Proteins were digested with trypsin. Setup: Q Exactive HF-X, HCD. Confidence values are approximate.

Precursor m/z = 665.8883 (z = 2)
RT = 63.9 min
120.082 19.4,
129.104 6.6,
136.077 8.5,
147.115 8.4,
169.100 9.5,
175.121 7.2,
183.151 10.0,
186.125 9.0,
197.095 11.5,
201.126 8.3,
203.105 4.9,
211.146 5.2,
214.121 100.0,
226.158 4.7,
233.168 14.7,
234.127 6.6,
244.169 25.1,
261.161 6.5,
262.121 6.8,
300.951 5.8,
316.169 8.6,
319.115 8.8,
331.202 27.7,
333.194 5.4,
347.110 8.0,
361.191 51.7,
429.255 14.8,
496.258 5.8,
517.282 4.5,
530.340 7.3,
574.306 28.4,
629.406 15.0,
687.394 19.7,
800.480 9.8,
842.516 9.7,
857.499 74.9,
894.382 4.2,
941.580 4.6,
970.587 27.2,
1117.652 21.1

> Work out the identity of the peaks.
214.121 -> b_2; 857.499 -> y_8; 361.191 -> b_3; 574.306 -> y_5; 331.202 -> y_3; 970.587 -> y_9; 244.169 -> y_2; 1117.652 -> y_10; 687.394 -> y_6; 120.082 -> immonium F; 429.255 -> y_8++; 233.168 -> FI-CO internal; 197.095 -> b_2-NH3; 800.480 -> y_7; 186.125 -> a_2; 147.115 -> y_1; 262.121 -> NF internal; 129.104 -> y_1-H2O; 234.127 -> NF-CO internal; 261.161 -> FI internal; 333.194 -> a_3; 226.158 -> y_2-H2O; 517.282 -> y_4

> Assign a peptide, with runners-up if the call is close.
VNFIGLLGWSPK (very strong, 99%)

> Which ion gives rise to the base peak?
m/z 214.121 is identified as b_2, representing the first 2 residues (VN), charge 1+.

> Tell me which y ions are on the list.
y1, y2, y3, y4, y5, y6, y7, y8, y9 and y10.

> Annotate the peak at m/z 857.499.
Assignment for m/z 857.499: y_8, i.e. the last 8 residues (GLLGWSPK), charge 1+.